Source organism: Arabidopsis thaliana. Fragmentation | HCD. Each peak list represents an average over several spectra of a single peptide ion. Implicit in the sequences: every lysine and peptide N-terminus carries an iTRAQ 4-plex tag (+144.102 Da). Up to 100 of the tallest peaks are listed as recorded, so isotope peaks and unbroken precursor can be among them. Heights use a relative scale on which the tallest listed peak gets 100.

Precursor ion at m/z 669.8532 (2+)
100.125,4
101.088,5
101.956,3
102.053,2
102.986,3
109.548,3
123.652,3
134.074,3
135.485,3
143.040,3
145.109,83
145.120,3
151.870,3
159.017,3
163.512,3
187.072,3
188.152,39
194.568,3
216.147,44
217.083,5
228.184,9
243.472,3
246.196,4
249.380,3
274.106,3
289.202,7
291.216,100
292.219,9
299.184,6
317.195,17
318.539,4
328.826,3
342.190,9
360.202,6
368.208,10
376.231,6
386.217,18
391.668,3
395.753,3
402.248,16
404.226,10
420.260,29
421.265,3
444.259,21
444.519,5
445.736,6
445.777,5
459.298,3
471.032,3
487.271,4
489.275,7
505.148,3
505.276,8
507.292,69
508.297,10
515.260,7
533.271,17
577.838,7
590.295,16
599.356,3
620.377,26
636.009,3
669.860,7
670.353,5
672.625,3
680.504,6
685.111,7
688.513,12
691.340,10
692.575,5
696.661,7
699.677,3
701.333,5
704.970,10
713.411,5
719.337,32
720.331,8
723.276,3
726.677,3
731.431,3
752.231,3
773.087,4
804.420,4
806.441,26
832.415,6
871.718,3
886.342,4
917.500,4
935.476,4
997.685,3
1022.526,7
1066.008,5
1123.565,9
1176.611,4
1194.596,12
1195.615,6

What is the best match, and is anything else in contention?
ATSEGEISEK (99%)

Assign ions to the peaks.
102.053 is imm(E) | 145.109 is intact tag | 187.072 is int(EG) | 188.152 is a1+ | 216.147 is b1+ | 217.083 is int(SE) | 274.106 is int(SEG) | 289.202 is a2+ | 291.216 is y1+ | 292.219 is y1+ iso1 | 299.184 is b2-H2O+ | 317.195 is b2+ | 376.231 is a3+ | 386.217 is b3-H2O+ | 402.248 is y2-H2O+ | 404.226 is b3+ | 420.260 is y2+ | 421.265 is y2+ iso1 | 489.275 is y3-H2O+ | 505.276 is a4+ | 507.292 is y3+ | 508.297 is y3+ iso1 | 515.260 is b4-H2O+ | 533.271 is b4+ | 590.295 is b5+ | 620.377 is y4+ | 669.860 is prec++ | 670.353 is prec++ iso1 | 691.340 is a6+ | 701.333 is b6-H2O+ | 719.337 is b6+ | 720.331 is b6+ iso1 | 804.420 is a7+ | 806.441 is y6+ | 832.415 is b7+ | 935.476 is y7+ | 1022.526 is y8+ | 1123.565 is y9+

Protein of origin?
Calvin cycle protein CP12-1, chloroplastic (CP12-1, O22914), residues 47 to 56.

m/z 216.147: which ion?
The ion b1+ gives the peak at m/z 216.147; it corresponds to the first residue (A), charge 1+.

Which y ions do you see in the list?
y1, y2, y3, y4, y6, y7, y8 and y9.

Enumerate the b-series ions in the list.
b1, b2, b3, b4, b5, b6 and b7.